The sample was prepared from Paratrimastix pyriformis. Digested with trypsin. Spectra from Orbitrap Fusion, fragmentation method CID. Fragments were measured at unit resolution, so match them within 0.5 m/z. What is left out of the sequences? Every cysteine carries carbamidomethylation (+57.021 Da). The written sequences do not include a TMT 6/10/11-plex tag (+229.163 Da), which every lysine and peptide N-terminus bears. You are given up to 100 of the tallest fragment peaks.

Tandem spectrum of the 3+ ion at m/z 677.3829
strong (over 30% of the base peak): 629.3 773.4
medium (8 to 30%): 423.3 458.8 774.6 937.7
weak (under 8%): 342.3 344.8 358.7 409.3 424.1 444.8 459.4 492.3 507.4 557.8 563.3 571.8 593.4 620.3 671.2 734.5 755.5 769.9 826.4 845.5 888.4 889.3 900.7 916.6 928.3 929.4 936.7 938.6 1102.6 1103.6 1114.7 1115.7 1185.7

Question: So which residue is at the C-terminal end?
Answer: R, arginine.

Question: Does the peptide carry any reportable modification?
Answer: None.

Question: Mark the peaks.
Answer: 563.3 y5 | 773.4 y7 | 888.4 y8 | 444.8 y8²⁺ | 557.8 y10²⁺ | 1185.7 y11 | 358.7 b2²⁺ | 845.5 b3 | 423.3 b3²⁺ | 916.6 b4 | 458.8 b4²⁺ | 571.8 b6²⁺ | 629.3 b7²⁺ | 734.5 b9²⁺ | 769.9 b10²⁺ | 826.4 b11²⁺ | 774.6 y7 iso1 | 889.3 y8 iso1

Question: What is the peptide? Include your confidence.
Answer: KEEAPEDPLALFGR (99%)

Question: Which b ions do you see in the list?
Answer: b2, b3, b4, b6, b7, b9, b10 and b11.